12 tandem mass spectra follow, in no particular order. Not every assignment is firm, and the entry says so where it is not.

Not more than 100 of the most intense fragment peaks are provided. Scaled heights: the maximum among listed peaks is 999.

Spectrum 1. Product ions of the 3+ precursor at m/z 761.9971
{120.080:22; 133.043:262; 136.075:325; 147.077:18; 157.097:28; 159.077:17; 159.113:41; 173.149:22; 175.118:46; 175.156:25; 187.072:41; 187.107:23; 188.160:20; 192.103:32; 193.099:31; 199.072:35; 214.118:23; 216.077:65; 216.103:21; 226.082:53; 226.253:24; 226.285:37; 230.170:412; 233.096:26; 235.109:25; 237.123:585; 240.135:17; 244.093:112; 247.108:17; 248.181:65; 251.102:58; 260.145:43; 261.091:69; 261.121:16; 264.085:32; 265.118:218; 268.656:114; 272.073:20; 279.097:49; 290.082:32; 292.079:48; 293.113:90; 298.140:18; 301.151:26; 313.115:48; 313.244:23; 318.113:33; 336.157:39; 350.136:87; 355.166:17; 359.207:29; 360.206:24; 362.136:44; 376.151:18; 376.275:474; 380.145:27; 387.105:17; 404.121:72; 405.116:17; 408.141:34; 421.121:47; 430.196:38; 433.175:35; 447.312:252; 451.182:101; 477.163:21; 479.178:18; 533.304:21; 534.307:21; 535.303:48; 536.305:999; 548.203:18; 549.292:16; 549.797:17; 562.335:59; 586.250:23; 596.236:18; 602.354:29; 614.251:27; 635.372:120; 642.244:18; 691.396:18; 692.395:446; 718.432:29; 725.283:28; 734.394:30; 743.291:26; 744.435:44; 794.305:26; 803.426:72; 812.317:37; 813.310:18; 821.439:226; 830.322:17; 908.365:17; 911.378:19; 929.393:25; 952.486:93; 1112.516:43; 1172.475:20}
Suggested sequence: TYADYESVNEC(cam)MEGVC(cam)K(tmt) (prob. 99%)
Identified fragments: 376.275 = y1, 536.305 = y2, 268.656 = y2^2, 635.372 = y3, 692.395 = y4, 821.439 = y5, 952.486 = y6, 1112.516 = y7, 265.118 = b2, 336.157 = b3, 451.182 = b4, 614.251 = b5, 743.291 = b6, 830.322 = b7, 929.393 = b8, 1172.475 = b10, 260.145 = y2-17^2, 803.426 = y5-18, 247.108 = b2-18, 433.175 = b4-18, 596.236 = b5-18, 725.283 = b6-18, 812.317 = b7-18, 911.378 = b8-18, 237.123 = a2, 586.250 = a5, 157.097 = int GV, 159.077 = int AD-28, 159.113 = int SV-28, 187.072 = int AD, 187.107 = int SV, 214.118 = int VN, 226.082 = int NE-18, 233.096 = int ME-28, 235.109 = int YA, 244.093 = int NE, 251.102 = int DY-28, 261.091 = int ME, 264.085 = int C(cam)M-28, 272.073 = int EC(cam)-18, 279.097 = int DY, 290.082 = int EC(cam), 292.079 = int C(cam)M, 293.113 = int YE, 301.151 = int SVN, 318.113 = int MEG, 350.136 = int YAD, 362.136 = int YES-18, 380.145 = int YES, 404.121 = int NEC(cam), 408.141 = int DYE, 421.121 = int EC(cam)M, 430.196 = int ESVN, 479.178 = int ADYE, 133.043 = imm(C(cam)), 136.075 = imm(Y), 230.170 = whole tag

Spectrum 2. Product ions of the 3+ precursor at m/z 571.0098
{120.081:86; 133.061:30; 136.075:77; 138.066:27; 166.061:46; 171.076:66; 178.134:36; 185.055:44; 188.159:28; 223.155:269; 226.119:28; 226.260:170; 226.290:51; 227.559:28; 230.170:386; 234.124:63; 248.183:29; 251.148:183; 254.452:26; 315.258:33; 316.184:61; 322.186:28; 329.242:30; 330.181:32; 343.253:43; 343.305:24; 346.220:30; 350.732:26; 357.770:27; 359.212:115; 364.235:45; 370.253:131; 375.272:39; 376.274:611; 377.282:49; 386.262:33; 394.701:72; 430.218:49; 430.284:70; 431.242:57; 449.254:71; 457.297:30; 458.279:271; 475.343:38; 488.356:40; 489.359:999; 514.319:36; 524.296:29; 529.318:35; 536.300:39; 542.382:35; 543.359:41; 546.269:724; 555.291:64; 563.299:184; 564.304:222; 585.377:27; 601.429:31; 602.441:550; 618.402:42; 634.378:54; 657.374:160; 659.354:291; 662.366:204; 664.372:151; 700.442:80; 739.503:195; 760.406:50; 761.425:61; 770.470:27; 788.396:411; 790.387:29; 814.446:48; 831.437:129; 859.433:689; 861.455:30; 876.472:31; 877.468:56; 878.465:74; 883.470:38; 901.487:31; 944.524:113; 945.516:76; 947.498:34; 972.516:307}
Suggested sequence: (tmt)-GSGN(deam)LEAIHIIK(tmt) (prob. 99%)
Identified fragments: 376.274 = y1, 489.359 = y2, 602.441 = y3, 739.503 = y4, 370.253 = y4^2, 431.242 = b3, 546.269 = b4, 659.354 = b5, 788.396 = b6, 859.433 = b7, 972.516 = b8, 555.291 = b9^2, 760.406 = a6, 831.437 = a7, 944.524 = a8, 223.155 = int IH-28, 251.148 = int IH, 322.186 = int AIH, 364.235 = int IHI, 230.170 = whole tag

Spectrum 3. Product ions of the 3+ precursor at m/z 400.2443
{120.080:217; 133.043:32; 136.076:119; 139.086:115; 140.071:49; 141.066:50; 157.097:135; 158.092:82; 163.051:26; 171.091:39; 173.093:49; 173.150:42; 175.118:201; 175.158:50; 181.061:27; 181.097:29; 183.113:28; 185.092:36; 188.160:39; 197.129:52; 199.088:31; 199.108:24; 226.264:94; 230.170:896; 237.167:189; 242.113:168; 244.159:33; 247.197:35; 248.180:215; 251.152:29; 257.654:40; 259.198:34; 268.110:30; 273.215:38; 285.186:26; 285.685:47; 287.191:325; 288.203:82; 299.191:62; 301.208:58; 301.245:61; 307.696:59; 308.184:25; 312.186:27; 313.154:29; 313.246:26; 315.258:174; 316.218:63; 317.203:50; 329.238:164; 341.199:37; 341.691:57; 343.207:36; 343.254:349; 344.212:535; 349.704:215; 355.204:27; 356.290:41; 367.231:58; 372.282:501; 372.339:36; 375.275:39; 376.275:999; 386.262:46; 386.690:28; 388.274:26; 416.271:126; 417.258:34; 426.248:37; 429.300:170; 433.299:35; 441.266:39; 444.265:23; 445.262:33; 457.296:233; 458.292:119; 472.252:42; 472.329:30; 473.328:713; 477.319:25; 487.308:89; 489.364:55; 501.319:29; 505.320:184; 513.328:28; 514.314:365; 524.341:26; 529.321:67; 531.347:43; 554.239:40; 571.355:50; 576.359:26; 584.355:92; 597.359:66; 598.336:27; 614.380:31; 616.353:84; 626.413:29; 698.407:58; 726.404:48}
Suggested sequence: (tmt)-NLGTE(-h2o)PK(tmt) (prob. 60%); (tmt)-NLGT(-h2o)EPK(tmt) (prob. 25%)
The fragments leave the site open.
Identified fragments (top candidate): 376.275 = y1, 473.328 = y2, 237.167 = y2^2, 584.355 = y3, 343.207 = y4^2, 344.212 = b1, 457.296 = b2, 514.314 = b3, 597.359 = b4-18, 598.336 = b4-17, 316.218 = a1, 429.300 = a2, 230.170 = whole tag

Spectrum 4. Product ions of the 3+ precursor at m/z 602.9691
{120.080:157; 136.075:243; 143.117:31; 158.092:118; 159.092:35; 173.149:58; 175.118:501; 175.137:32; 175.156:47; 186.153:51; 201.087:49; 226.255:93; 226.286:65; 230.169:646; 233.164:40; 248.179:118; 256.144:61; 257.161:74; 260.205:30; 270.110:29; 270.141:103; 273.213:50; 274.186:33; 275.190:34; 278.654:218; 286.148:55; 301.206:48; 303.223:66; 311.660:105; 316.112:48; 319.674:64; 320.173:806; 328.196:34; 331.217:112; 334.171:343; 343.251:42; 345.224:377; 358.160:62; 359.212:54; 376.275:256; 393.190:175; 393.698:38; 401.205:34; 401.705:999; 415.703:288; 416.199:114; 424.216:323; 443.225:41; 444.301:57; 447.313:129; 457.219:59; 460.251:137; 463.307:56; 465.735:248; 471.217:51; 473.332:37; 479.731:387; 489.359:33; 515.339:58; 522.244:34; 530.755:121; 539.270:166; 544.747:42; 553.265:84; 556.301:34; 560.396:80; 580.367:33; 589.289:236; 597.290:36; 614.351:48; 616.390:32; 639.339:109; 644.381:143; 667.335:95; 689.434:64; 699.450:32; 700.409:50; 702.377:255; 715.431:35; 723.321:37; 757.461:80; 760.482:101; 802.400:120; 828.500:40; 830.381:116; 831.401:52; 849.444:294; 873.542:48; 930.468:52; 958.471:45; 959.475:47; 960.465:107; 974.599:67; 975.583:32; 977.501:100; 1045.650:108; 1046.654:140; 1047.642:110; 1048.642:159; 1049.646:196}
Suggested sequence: (tmt)-DH(cam)QYQFLEDAVR (prob. 75%); something else (prob. 25%)
Identified fragments: 175.118 = y1, 274.186 = y2, 345.224 = y3, 460.251 = y4, 589.289 = y5, 702.377 = y6, 849.444 = y7, 977.501 = y8, 539.270 = b2, 270.141 = b2^2, 667.335 = b3, 334.171 = b3^2, 415.703 = b4^2, 479.731 = b5^2, 553.265 = b6^2, 158.092 = y1-17, 257.161 = y2-17, 328.196 = y3-17, 443.225 = y4-17, 286.148 = y5-18^2, 960.465 = y8-17, 471.217 = b5-17^2, 544.747 = b6-17^2, 723.321 = b9-17^2, 639.339 = a3, 597.290 = precursor-17^3, 316.112 = int EDA, 358.160 = int LED, 120.080 = imm(F), 136.075 = imm(Y), 230.169 = whole tag

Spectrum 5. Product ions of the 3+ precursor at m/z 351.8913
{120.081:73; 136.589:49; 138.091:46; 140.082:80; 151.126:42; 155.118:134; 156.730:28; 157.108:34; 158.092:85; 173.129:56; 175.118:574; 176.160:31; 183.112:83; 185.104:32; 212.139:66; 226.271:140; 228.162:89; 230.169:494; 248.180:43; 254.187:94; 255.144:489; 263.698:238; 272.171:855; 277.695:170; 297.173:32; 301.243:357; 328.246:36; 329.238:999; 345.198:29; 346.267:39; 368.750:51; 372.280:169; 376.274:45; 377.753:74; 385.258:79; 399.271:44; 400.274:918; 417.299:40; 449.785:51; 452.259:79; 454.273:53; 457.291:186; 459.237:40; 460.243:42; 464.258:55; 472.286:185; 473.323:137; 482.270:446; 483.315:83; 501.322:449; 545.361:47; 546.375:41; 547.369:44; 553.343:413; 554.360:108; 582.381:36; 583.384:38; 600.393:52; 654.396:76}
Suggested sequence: (tmt)-VATVS(-h2o)LPR (prob. 75%); something else (prob. 25%)
Identified fragments: 175.118 = y1, 272.171 = y2, 136.589 = y2^2, 385.258 = y3, 454.273 = y4, 553.343 = y5, 654.396 = y6, 329.238 = b1, 400.274 = b2, 501.322 = b3, 600.393 = b4, 157.108 = y1-18, 158.092 = y1-17, 255.144 = y2-17, 483.315 = b3-18, 582.381 = b4-18, 301.243 = a1, 372.280 = a2, 473.323 = a3, 155.118 = int S(-h2o)L-28, 183.112 = int S(-h2o)L, 230.169 = whole tag

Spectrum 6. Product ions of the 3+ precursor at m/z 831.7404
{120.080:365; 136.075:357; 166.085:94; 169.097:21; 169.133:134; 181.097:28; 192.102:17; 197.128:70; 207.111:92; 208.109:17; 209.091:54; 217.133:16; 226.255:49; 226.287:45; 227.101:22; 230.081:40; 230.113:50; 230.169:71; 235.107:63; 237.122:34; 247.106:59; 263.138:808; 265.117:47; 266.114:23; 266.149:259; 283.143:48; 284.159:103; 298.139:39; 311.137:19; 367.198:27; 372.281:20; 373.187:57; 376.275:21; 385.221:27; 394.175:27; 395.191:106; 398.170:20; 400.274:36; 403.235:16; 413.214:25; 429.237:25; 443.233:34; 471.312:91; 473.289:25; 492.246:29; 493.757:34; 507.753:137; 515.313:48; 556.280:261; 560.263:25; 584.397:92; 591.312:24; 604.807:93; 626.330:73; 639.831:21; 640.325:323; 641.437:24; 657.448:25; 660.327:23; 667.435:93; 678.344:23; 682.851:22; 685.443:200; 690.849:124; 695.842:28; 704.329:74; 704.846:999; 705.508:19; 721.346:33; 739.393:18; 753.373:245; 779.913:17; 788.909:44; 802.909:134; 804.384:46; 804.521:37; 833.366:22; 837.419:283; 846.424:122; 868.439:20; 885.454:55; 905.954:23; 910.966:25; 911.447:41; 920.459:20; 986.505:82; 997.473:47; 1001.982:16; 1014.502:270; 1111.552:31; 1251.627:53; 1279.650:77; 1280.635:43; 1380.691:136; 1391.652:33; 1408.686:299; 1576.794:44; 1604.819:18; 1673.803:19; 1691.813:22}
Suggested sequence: (tmt)-ERPGSEEPPAEPVSFYTQPF (prob. 99%)
Identified fragments: 166.085 = y1, 263.138 = y2, 492.246 = y4, 515.313 = b2, 885.454 = b6, 443.233 = b6^2, 1014.502 = b7, 507.753 = b7^2, 1111.552 = b8, 556.280 = b8^2, 604.807 = b9^2, 1279.650 = b10, 640.325 = b10^2, 1408.686 = b11, 704.846 = b11^2, 753.373 = b12^2, 1604.819 = b13, 802.909 = b13^2, 846.424 = b14^2, 373.187 = y3-18, 739.393 = b5-17, 868.439 = b6-17, 997.473 = b7-17, 1391.652 = b11-17, 695.842 = b11-18^2, 837.419 = b14-18^2, 911.447 = b15-17^2, 986.505 = a7, 1380.691 = a11, 169.097 = int PA, 169.133 = int PV-28, 197.128 = int PV, 207.111 = int SF-28, 209.091 = int EP-18, 227.101 = int EP, 230.113 = int TQ, 235.107 = int SF, 237.122 = int YT-28, 247.106 = int YT-18, 265.117 = int YT, 266.149 = int PPA, 283.143 = int FY-28, 284.159 = int PVS, 298.139 = int PAE, 311.137 = int FY, 395.191 = int EPPA, 398.170 = int SFY, 591.312 = int PPAEPV, 120.080 = imm(F), 136.075 = imm(Y), 230.169 = whole tag

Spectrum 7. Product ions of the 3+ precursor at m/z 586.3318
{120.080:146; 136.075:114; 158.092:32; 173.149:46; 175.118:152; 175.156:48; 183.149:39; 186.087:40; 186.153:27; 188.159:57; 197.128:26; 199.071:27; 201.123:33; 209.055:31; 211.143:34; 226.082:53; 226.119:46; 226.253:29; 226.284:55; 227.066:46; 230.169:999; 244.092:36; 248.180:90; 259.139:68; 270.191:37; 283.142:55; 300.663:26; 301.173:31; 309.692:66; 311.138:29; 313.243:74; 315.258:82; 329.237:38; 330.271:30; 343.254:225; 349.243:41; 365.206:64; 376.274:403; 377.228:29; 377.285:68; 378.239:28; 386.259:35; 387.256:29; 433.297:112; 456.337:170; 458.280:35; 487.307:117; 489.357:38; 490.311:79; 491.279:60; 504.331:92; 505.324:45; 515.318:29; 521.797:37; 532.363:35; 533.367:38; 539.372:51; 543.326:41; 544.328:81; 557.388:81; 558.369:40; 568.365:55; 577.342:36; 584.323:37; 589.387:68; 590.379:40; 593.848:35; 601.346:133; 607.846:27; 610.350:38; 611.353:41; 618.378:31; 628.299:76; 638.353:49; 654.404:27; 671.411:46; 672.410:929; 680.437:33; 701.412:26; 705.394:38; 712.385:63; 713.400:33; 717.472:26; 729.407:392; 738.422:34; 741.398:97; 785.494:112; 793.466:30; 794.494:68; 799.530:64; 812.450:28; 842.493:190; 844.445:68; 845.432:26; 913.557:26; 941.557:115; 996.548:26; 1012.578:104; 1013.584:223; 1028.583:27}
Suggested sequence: not identified

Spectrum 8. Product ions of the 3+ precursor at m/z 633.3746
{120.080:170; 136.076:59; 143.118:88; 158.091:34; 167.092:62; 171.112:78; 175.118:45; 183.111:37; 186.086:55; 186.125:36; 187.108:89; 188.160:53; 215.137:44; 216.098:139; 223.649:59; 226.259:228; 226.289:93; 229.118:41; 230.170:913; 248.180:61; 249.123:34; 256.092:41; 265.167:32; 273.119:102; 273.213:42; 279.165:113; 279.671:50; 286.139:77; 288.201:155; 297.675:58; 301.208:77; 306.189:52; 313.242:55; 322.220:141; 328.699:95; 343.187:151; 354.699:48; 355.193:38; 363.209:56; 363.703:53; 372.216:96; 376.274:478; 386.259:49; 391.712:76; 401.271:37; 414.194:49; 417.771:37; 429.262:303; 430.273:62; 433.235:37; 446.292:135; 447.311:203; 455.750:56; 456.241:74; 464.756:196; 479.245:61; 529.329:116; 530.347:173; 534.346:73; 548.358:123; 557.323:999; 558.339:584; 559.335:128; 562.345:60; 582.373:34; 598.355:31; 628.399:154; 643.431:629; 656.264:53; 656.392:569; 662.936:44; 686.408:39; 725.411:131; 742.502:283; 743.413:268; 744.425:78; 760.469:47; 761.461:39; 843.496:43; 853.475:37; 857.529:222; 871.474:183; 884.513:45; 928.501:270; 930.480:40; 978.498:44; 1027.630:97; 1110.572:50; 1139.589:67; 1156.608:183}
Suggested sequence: (tmt)-AQQVSQGLDVLT(-h2o)AK(tmt) (prob. 85%); something else (prob. 15%)
Identified fragments: 376.274 = y1, 447.311 = y2, 530.347 = y3, 643.431 = y4, 322.220 = y4^2, 742.502 = y5, 857.529 = y6, 1027.630 = y8, 301.208 = b1, 429.262 = b2, 557.323 = b3, 656.392 = b4, 743.413 = b5, 871.474 = b6, 928.501 = b7, 1156.608 = b9, 725.411 = b5-18, 853.475 = b6-18, 1139.589 = b9-17, 273.213 = a1, 401.271 = a2, 529.329 = a3, 628.399 = a4, 143.118 = int GL-28, 158.091 = int QG-28, 171.112 = int GL, 186.086 = int QG, 187.108 = int VS, 216.098 = int SQ, 229.118 = int LD, 273.119 = int SQG, 286.139 = int GLD, 414.194 = int QGLD, 230.170 = whole tag

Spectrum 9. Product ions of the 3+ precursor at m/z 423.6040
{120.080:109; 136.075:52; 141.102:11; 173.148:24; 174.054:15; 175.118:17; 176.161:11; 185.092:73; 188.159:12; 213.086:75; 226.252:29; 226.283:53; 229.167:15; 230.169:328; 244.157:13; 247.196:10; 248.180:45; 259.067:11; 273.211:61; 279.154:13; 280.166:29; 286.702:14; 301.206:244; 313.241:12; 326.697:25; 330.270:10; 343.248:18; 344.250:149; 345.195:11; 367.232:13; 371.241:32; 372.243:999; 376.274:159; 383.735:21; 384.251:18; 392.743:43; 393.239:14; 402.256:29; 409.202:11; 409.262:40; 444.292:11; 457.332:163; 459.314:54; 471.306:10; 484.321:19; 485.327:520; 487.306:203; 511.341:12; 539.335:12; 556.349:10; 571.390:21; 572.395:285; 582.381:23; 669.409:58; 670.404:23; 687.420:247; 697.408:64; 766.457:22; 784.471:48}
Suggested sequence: (tmt)-AALPDLT(-h2o)K(tmt) (prob. 90%)
Identified fragments: 376.274 = y1, 459.314 = y2, 572.395 = y3, 286.702 = y3^2, 687.420 = y4, 784.471 = y5, 392.743 = y5^2, 301.206 = b1, 372.243 = b2, 485.327 = b3, 582.381 = b4, 697.408 = b5, 669.409 = y4-18, 670.404 = y4-17, 766.457 = y5-18, 383.735 = y5-18^2, 273.211 = a1, 344.250 = a2, 457.332 = a3, 185.092 = int PD-28, 213.086 = int PD, 230.169 = whole tag

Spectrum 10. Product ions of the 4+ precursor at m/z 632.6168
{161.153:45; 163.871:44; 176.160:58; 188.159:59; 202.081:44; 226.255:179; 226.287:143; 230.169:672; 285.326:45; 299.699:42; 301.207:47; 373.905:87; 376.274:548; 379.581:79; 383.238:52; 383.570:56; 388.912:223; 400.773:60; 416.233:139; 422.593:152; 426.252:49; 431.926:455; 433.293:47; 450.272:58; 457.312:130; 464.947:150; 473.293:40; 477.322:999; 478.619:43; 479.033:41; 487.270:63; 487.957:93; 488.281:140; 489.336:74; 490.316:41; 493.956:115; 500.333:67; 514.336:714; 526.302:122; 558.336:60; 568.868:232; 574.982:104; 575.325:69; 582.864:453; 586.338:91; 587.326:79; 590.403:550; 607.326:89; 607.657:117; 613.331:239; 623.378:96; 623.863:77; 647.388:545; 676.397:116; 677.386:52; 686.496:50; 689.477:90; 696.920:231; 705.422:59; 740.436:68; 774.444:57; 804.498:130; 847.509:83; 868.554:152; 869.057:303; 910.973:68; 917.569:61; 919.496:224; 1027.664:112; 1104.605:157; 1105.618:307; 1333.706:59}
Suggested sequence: (tmt)-K(tmt)VNLNHEVSNEDVLTK(tmt) picked at isotope +1 (prob. 99%)
Identified fragments: 376.274 = y1, 477.322 = y2, 590.403 = y3, 689.477 = y4, 804.498 = y5, 686.496 = b2, 400.773 = b3^2, 457.312 = b4^2, 1027.664 = b5, 514.336 = b5^2, 582.864 = b6^2, 388.912 = b6^3, 647.388 = b7^2, 431.926 = b7^3, 696.920 = b8^2, 464.947 = b8^3, 740.436 = b9^2, 493.956 = b9^3, 574.982 = b11^3, 919.496 = b12^2, 613.331 = b12^3, 910.973 = b12-17^2, 202.081 = int SN, 230.169 = whole tag

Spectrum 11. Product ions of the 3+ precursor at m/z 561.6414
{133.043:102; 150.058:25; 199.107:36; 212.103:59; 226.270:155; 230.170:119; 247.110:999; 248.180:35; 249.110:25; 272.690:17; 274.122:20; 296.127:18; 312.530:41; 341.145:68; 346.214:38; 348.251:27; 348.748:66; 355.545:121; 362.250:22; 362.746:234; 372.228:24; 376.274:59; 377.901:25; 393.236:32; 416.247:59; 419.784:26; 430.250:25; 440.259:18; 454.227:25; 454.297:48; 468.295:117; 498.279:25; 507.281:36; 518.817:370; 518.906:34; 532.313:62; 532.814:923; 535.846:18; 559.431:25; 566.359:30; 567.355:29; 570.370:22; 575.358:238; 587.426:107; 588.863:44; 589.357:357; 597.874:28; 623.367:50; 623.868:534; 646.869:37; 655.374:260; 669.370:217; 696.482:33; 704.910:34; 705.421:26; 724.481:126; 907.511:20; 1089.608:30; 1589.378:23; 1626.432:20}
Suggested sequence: (tmt)-K(tmt)HPNEIC(cam)VPM (prob. 99%)
Identified fragments: 150.058 = y1, 247.110 = y2, 587.426 = b1, 724.481 = b2, 362.746 = b2^2, 468.295 = b4^2, 532.814 = b5^2, 589.357 = b6^2, 669.370 = b7^2, 559.431 = a1, 212.103 = int PN, 274.122 = int IC(cam), 341.145 = int PNE, 454.227 = int PNEI, 133.043 = imm(C(cam)), 230.170 = whole tag

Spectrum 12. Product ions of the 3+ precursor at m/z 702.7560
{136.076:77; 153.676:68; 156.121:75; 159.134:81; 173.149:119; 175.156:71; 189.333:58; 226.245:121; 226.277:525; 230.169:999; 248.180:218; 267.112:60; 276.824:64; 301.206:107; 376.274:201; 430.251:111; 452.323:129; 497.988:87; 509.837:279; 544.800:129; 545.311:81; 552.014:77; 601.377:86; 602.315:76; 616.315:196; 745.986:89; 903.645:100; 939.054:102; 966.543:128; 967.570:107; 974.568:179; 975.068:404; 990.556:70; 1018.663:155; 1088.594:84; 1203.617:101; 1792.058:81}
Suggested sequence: (tmt)-AEADK(tmt)N(deam)DK(tmt)AVK(tmt) (prob. 99%)
Identified fragments: 376.274 = y1, 903.645 = y4, 452.323 = y4^2, 1018.663 = y5, 509.837 = y5^2, 745.986 = y7^2, 301.206 = b1, 430.251 = b2, 616.315 = b4, 1088.594 = b6, 544.800 = b6^2, 1203.617 = b7, 602.315 = b7^2, 230.169 = whole tag

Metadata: Organism(s): Homo sapiens. The study examines how the kinase MST4 drives osteosarcoma cell proliferation. SaOS-2 osteosarcoma cells overexpressing MST4 were compared with empty-vector control cells (three dish replicates each) by TMT-labelled quantitative proteomics, with follow-up PRM validation and siRNA knockdown of candidate proteins. Conditions of this sample: strain: SaOS-2; material: osteosarcoma cells; tmt mix: MST4 overexpression and empty vector control, three replicates each. The digestion used trypsin. These are HCD spectra acquired on Orbitrap Fusion.